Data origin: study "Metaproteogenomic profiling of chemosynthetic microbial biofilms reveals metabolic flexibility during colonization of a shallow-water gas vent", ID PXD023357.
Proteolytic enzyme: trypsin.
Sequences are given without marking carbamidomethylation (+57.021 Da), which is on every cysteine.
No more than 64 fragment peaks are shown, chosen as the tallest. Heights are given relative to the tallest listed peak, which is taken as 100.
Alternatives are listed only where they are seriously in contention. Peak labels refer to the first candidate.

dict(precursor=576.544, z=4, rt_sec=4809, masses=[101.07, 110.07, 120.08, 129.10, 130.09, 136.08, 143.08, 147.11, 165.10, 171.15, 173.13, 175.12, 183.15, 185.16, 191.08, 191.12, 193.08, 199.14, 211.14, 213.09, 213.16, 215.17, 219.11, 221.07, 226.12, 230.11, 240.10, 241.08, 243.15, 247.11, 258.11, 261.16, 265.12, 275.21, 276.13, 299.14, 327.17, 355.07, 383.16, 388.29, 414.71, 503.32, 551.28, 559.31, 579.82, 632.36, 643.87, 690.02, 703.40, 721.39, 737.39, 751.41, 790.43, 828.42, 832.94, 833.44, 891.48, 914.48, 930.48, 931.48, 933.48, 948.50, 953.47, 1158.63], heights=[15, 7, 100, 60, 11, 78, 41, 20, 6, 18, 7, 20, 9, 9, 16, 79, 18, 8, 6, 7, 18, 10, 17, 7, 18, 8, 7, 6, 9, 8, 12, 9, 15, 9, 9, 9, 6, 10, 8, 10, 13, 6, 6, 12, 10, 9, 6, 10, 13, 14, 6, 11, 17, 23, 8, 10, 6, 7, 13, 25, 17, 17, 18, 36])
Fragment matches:
* 147.11 = y1 +K
* 275.21 = y2 +K
* 388.29 = y3 +L
* 632.36 = y5 +ED
* 891.48 = y8 +SAT
* 948.50 = y9 +G
* 1158.63 = y11 +PL
* 579.82 = y11^2+
* 643.87 = y12^2+ +K
* 751.41 = y14^2+ +TN
* 832.94 = y15^2+ +Y
* 914.48 = y16^2+ +Y
* 219.11 = b2 +AF
* 129.10 = y1-H2O
* 130.09 = y1-NH3
* 931.48 = y9-NH3
* 191.12 = a2
* 183.15 = int. PL-CO
* 211.14 = int. PL
* 230.11 = int. QE-CO
* 240.10 = int. QE-H2O
* 243.15 = int. NK
* 247.11 = int. YT-H2O
* 258.11 = int. QE
* 265.12 = int. YT
* 276.13 = int. FQ
* 101.07 = Q immonium
* 120.08 = F immonium
* 136.08 = Y immonium
* 833.44 = y15^2+ isotope
Proposed peptide: AFQEYYTNKPLGSATEDLKK (very strong, 98%)
Formula: C104H159N25O34
Calculated monoisotopic mass: 2302.1481 Da
Matched intensity: 60%
Backbone bonds with an ion: 12 of 19
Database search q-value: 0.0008
Observed mass: 2302.147 Da
Order not fixed by the main ion series: A1-F2, Q3-E4, T7-N8, P10-L11, S13-T15, E16-D17